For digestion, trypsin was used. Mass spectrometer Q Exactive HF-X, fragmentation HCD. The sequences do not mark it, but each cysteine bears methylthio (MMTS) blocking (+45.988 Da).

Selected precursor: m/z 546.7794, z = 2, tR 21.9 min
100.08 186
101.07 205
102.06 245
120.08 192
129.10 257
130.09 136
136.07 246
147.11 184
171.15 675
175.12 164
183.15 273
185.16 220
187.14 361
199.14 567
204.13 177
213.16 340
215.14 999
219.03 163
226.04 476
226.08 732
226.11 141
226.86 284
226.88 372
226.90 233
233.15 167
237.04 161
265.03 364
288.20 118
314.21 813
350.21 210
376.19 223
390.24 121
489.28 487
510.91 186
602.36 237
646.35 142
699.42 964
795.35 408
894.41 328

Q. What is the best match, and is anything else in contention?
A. VVVCGQASVGK (0.99)

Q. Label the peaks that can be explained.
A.
171.15: a2
199.14: b2
795.35: y8
894.41: y9
129.10: y1-H2O
101.07: Imm-Q
147.11: y1
204.13: y2
646.35: y7
130.09: y1-NH3
390.24: y4